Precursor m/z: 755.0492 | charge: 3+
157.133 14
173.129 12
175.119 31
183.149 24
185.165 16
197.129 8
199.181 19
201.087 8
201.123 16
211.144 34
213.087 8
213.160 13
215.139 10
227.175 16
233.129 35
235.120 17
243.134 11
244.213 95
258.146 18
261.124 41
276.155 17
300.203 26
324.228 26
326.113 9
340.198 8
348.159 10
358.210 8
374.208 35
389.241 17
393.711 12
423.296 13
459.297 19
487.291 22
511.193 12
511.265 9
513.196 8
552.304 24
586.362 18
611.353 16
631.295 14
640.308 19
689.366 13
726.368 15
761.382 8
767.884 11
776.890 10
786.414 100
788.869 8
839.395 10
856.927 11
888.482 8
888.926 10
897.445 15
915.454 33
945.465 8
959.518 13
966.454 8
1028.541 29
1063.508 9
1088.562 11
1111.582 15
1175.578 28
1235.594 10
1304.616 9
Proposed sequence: YPLIVTSNAEM(+15.99)IEPHYIEK
Match confidence: 0.98
Formula: C103H159N23O32S
Calculated monoisotopic mass: 2262.1242 Da
Precursor error: +0.7 ppm
Intensity explained: 72%
Backbone bonds with an ion: 15 of 18
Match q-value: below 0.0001
Source protein: Long-chain-fatty-acid--CoA ligase, putative (EHI_185240, C4M3Z2)
Observed mass: 2262.126 Da
Order taken from the database: Y1-P2, S7-N8, E18-K19
Interpreted peaks: y2 (276.155), y3 (389.241), y4 (552.304), y5 (689.366), y6 (786.414), y6^2+ (393.711), y7 (915.454), y8 (1028.541), y9 (1175.578), y10 (1304.616), y13^2+ (788.869), y14^2+ (839.395), y15^2+ (888.926), y16^2+ (945.465), b2 (261.124), b3 (374.208), b4 (487.291), b5 (586.362), b8 (888.482), b9 (959.518), b10 (1088.562), b11 (1235.594), y2-H2O (258.146), y7-H2O (897.445), y9-CH4SO (1111.582), y15-CH4SO^2+ (856.927), a2 (233.129), a4 (459.297), VT-CO internal (173.129), PL-CO internal (183.149), IV-CO internal (185.165), LI-CO internal (199.181), AE internal (201.087), VT internal (201.123), PL internal (211.144), IV internal (213.160), IE-CO internal (215.139), LI internal (227.175), PH internal (235.120), IE internal (243.134), PLI internal (324.228), PLIV internal (423.296), PHYI internal (511.265), PHYIE internal (640.308)

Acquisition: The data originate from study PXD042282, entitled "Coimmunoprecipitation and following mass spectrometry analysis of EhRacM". The sample was sourced from Entamoeba histolytica HM-1:IMSS. Sample conditions: strain: HM-1:IMSS; material: trophozoites; genotype: HA-EhRacM overexpression; treatment: DSP crosslinking; medium: BIS medium; extract: anti-HA co-immunoprecipitation eluate. The proteins were cleaved with trypsin. Measured on Orbitrap Fusion Lumos.